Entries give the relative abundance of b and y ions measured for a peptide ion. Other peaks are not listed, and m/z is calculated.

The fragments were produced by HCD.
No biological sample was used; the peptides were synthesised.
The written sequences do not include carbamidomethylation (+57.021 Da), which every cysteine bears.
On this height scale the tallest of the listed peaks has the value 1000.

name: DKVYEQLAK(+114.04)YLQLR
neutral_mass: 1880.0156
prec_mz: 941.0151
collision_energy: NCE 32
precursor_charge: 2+
mz: [175.119, 244.129, 288.203, 343.198, 416.262, 506.261, 529.346, 635.304, 692.409, 763.362, 769.920, 819.454, 876.446, 883.502, 934.547, 947.483, 1005.584, 1118.668, 1189.621, 1246.727, 1352.684, 1375.769, 1538.833, 1637.901]
int: [170, 340, 110, 530, 220, 170, 230, 90, 440, 90, 60, 50, 140, 120, 530, 70, 1000, 660, 90, 710, 40, 670, 990, 190]
label: ["y1", "b2", "y2", "b3", "y3", "b4", "y4", "b5", "y5", "b6", "y11++", "y12++", "b7", "y13++", "y6", "b8", "y7", "y8", "b9", "y9", "b10", "y10", "y11", "y12"]

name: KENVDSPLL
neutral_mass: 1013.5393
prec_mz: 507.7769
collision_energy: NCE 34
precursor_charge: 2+
mz: [132.102, 245.186, 258.145, 293.645, 337.161, 342.239, 372.188, 385.688, 429.271, 471.256, 586.283, 673.315, 770.368, 883.452]
int: [640, 60, 30, 30, 70, 130, 60, 70, 20, 100, 160, 1000, 50, 360]
label: ["y1", "y2", "b2", "b5++", "b6++", "y3", "b3", "b7++", "y4", "b4", "b5", "b6", "b7", "b8"]

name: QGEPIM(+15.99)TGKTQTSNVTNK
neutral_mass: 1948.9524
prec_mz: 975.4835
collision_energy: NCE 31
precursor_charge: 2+
mz: [147.113, 186.087, 261.156, 315.130, 362.203, 461.272, 525.267, 575.315, 662.347, 713.354, 745.351, 763.394, 794.885, 818.422, 882.943, 891.453, 902.431, 911.454, 958.466, 992.501, 1120.596, 1177.617, 1278.665, 1425.700, 1588.764, 1635.837]
int: [38, 96, 212, 231, 442, 77, 77, 96, 135, 135, 38, 115, 38, 1000, 38, 77, 77, 115, 327, 212, 77, 173, 192, 96, 19, 38]
label: ["y1", "b2", "y2", "b3", "y3", "y4", "b5", "y5", "y6", "y13++", "b14++", "y7", "b15++", "y15++", "y16++", "y8", "b17++", "y17++", "b9", "y9", "y10", "y11", "y12", "y13", "b15", "y15"]

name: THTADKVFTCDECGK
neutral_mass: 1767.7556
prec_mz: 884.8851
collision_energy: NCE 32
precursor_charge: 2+
mz: [147.113, 204.134, 239.114, 340.162, 364.165, 411.199, 493.208, 526.226, 608.234, 654.321, 753.389, 765.832, 768.265, 834.361, 869.313, 900.457, 1016.381, 1115.450, 1243.545, 1276.563, 1358.572, 1429.609, 1530.656]
int: [20, 160, 1000, 250, 250, 40, 170, 150, 100, 140, 170, 170, 170, 140, 280, 90, 490, 260, 190, 50, 100, 170, 210]
label: ["y1", "y2", "b2", "b3", "y3", "b4", "y4", "b5", "y5", "b6", "b7", "y13++", "y6", "y14++", "y7", "b8", "y8", "y9", "y10", "b11", "y11", "y12", "y13"]

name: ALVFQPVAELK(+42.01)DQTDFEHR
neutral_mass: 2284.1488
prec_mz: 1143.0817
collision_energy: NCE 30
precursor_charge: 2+
mz: [175.119, 185.128, 284.197, 312.178, 431.265, 441.220, 559.324, 588.289, 703.316, 755.445, 804.363, 863.923, 932.422, 1001.487, 1047.449, 1217.555, 1330.639, 1459.681, 1530.718, 1629.787, 1726.839]
int: [150, 750, 1000, 290, 240, 90, 180, 370, 90, 30, 120, 620, 310, 50, 350, 310, 290, 180, 260, 40, 680]
label: ["y1", "b2", "b3", "y2", "b4", "y3", "b5", "y4", "y5", "b7", "y6", "y14++", "y7", "y16++", "y8", "y9", "y10", "y11", "y12", "y13", "y14"]

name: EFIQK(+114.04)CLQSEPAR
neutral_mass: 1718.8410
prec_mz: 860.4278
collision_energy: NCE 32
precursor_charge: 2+
mz: [175.119, 277.118, 343.209, 390.202, 472.251, 518.261, 559.283, 601.801, 687.342, 800.426, 960.457, 1202.595, 1330.653, 1443.737]
int: [160, 440, 700, 80, 170, 40, 480, 40, 370, 370, 1000, 540, 350, 70]
label: ["y1", "b2", "y3", "b3", "y4", "b4", "y5", "y9++", "y6", "y7", "y8", "y9", "y10", "y11"]

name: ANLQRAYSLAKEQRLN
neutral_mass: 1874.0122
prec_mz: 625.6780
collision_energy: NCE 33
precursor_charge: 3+
mz: [133.061, 186.087, 246.145, 292.169, 299.171, 327.688, 394.225, 402.246, 409.219, 429.743, 452.735, 486.285, 509.277, 529.801, 530.305, 544.796, 583.331, 611.333, 646.852, 654.368, 659.347, 673.365, 724.902, 737.394, 787.442, 788.931, 815.445, 817.432, 845.473, 858.479, 871.987, 902.495, 904.464, 971.563, 1017.548, 1058.595, 1088.585, 1216.680]
int: [100, 290, 30, 30, 70, 30, 360, 80, 30, 260, 110, 100, 40, 60, 490, 20, 70, 40, 40, 160, 1000, 140, 50, 10, 600, 130, 40, 150, 210, 490, 20, 70, 440, 80, 320, 80, 370, 20]
label: ["y1", "b2", "y2", "b5++", "b3", "b6++", "y6++", "y3", "b7++", "y7++", "b8++", "y8++", "b9++", "y9++", "y4", "b10++", "b5", "y10++", "y11++", "b6", "y5", "b12++", "y12++", "b13++", "y6", "y13++", "b14++", "b7", "y14++", "y7", "b15++", "y15++", "b8", "y8", "b9", "y9", "b10", "b11"]

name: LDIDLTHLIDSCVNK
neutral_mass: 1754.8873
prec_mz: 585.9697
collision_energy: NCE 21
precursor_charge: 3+
mz: [229.118, 342.202, 457.229, 461.256, 517.798, 543.274, 575.311, 593.798, 607.287, 650.340, 707.853, 722.314, 764.395, 808.420, 821.909, 835.398, 921.504, 948.482]
int: [270, 30, 30, 20, 20, 20, 20, 70, 30, 100, 430, 80, 1000, 10, 450, 30, 30, 10]
label: ["b2", "b3", "b4", "b8++", "b9++", "y9++", "b10++", "y10++", "y5", "y11++", "y12++", "y6", "y13++", "b7", "y14++", "y7", "b8", "y8"]

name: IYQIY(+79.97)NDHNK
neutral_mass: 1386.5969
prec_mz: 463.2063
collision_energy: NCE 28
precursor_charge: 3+
mz: [147.113, 261.156, 277.155, 398.215, 405.213, 435.661, 492.203, 513.242, 518.297, 556.232, 621.253, 627.284, 637.764, 761.327, 870.314, 983.398]
int: [360, 510, 300, 480, 220, 410, 560, 190, 130, 190, 80, 350, 510, 180, 930, 1000]
label: ["y1", "y2", "b2", "y3", "b3", "y6++", "y7++", "y4", "b4", "y8++", "b9++", "y5", "y9++", "b5", "y6", "y7"]

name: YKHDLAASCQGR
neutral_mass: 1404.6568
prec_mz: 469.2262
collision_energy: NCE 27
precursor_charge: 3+
mz: [175.119, 232.140, 260.618, 272.629, 292.166, 304.134, 329.171, 339.653, 360.199, 364.690, 375.172, 400.208, 429.224, 431.714, 443.725, 520.230, 523.740, 544.251, 557.757, 587.769, 607.262, 616.280, 621.804, 657.336, 678.299, 728.373, 749.336, 799.410, 862.420, 886.442, 977.447]
int: [30, 160, 150, 60, 50, 270, 120, 110, 400, 450, 30, 400, 20, 10, 150, 570, 40, 180, 110, 20, 1000, 40, 50, 120, 610, 200, 200, 110, 30, 40, 20]
label: ["y1", "y2", "y4++", "b4++", "b2", "y5++", "b5++", "y6++", "y3", "b6++", "y7++", "b7++", "b3", "y8++", "b8++", "y4", "b9++", "b4", "y10++", "b10++", "y5", "b11++", "y11++", "b5", "y6", "b6", "y7", "b7", "y8", "b8", "y9"]